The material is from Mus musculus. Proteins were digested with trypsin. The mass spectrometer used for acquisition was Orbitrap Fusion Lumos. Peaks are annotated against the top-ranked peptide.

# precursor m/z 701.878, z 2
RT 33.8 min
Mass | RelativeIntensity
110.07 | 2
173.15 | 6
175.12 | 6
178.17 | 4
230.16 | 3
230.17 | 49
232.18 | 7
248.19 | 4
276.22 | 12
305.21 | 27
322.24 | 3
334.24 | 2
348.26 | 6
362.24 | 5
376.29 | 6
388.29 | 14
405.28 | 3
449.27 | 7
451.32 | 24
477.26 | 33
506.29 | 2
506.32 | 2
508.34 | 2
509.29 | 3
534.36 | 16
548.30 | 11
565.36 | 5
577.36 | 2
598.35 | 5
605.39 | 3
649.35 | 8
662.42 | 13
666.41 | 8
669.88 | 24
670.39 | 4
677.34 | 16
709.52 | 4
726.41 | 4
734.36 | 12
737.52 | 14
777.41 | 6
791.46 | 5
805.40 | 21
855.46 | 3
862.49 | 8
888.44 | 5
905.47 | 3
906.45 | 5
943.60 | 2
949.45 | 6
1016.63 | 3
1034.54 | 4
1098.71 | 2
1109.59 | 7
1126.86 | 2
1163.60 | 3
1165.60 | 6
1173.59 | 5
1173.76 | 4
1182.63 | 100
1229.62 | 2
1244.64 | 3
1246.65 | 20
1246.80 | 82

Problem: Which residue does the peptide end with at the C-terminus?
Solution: Lysine (K)

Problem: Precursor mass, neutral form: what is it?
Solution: Evaluating 2 × (m/z − 1.00728) gives 1401.741 Da.

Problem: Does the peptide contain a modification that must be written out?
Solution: Yes, the peptide is modified: a TMTpro tag on the N-terminus, oxidation on M7 and a TMTpro tag on K8.

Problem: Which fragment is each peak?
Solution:
- 451.32: y1
- 598.35: y2
- 726.41: y4
- 855.46: y5
- 362.24: b1
- 477.26: b2
- 548.30: b3
- 677.34: b4
- 734.36: b5
- 805.40: b6
- 534.36: y2-CH4SO
- 605.39: y3-CH4SO
- 662.42: y4-CH4SO
- 791.46: y5-CH4SO
- 862.49: y6-CH4SO
- 888.44: b7-CH4SO
- 334.24: a1
- 449.27: a2
- 649.35: a4
- 777.41: a6
- 669.88: precursor-CH4SO++
- 305.21: whole tag

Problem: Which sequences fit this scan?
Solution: {"[TMTpro]-GDAEGAM[Oxidation]K[TMTpro]": "99%"}

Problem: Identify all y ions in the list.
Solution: y1, y2, y4 and y5.

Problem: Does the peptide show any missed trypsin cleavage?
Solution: None.

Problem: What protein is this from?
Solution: Solute carrier family 38 member 10 (Slc38a10, Q5I012), residues 415 to 422.